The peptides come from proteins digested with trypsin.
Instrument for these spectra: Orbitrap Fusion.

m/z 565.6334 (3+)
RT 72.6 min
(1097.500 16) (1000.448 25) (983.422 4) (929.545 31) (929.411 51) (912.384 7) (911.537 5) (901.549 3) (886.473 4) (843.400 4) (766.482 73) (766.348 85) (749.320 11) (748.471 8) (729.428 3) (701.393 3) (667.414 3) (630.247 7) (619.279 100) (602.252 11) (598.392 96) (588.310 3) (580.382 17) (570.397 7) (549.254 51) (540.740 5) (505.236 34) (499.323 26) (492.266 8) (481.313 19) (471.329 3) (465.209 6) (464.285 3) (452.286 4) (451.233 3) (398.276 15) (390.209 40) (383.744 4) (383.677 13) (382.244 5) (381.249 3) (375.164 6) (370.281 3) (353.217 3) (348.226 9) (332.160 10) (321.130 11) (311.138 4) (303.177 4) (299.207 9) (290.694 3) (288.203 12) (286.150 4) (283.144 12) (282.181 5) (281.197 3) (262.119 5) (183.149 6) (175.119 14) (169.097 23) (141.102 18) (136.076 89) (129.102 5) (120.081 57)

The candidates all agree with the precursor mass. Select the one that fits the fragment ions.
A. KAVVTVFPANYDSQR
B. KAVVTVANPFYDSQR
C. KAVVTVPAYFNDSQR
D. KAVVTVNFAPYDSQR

Which one? C, KAVVTVPAYFNDSQR.

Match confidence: high, 99%
Ion assignments: 120.081 (imm(F)), 136.076 (imm(Y)), 141.102 (b_3-H2O++), 169.097 (internal-PA), 175.119 (y_1), 262.119 (internal-FN), 281.197 (b_3-H2O), 282.181 (b_3-NH3), 283.144 (internal-YF-CO), 286.150 (y_2-NH3), 290.694 (b_6-H2O++), 299.207 (b_3), 303.177 (y_2), 311.138 (internal-YF), 332.160 (internal-PAY), 348.226 (b_7++), 370.281 (a_4), 375.164 (y_6-NH3++), 381.249 (b_4-NH3), 383.677 (y_6++), 383.744 (b_8++), 390.209 (y_3), 398.276 (b_4), 465.209 (y_7++), 471.329 (a_5), 481.313 (b_5-H2O), 499.323 (b_5), 505.236 (y_4), 540.740 (y_9-NH3++), 549.254 (y_9++), 570.397 (a_6), 580.382 (b_6-H2O), 598.392 (b_6), 602.252 (y_5-NH3), 619.279 (y_5), 748.471 (b_8-H2O), 749.320 (y_6-NH3), 766.348 (y_6), 766.482 (b_8), 901.549 (a_9), 911.537 (b_9-H2O), 912.384 (y_7-NH3), 929.411 (y_7), 929.545 (b_9), 983.422 (y_8-NH3), 1000.448 (y_8), 1097.500 (y_9)